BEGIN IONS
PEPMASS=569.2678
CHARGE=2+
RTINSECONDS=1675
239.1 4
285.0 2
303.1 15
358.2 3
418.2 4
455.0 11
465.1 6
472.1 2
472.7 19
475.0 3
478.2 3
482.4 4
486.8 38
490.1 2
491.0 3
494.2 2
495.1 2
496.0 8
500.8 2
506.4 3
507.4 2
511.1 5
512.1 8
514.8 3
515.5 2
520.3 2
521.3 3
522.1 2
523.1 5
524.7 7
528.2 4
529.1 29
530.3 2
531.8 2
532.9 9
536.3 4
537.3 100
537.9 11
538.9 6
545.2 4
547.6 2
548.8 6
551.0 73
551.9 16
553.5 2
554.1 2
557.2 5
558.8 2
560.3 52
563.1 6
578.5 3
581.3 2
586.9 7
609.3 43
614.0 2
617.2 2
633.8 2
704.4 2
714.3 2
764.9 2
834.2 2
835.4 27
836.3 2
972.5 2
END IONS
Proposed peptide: [+229.1629]-QNHPEHM[+15.9949]
P(correct): 0.95
Chemical formula: C44[13C]4H73N14[15N]O15S | Monoisotopic mass: 1136.5236 Da | Error: -2.2 ppm | Bond coverage: 4 of 6 | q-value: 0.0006 | Protein match: Glycerol-3-phosphate dehydrogenase [NAD(+)], cytoplasmic (Gpd1, O35077) | Species: Rattus norvegicus | Order taken from the database: N2-H3, P4-E5
Peak identities: y(2) 303.1, b(1) 358.2, b(6)²⁺ 486.8, y(4)-H2O 511.1, y(4) 529.1, y(4) isotope 530.3, p-H2O²⁺ 560.3, a(3) 581.3, b(3) 609.3, b(5) 835.4, b(5) isotope 836.3, b(6) 972.5

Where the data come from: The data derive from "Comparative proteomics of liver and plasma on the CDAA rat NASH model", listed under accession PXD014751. Origin (species): Rattus norvegicus. Recorded for this sample: strain: Han Wistar (RjHan:WI); time: 12 weeks on diet; diet: CDAA and CSAA animals mixed in one TMT plex. The proteins had been digested by trypsin. The mass spectrometer used was Orbitrap Fusion Lumos, with CID as the fragmentation method. Fragment masses are of low resolution, good to about 0.5 m/z.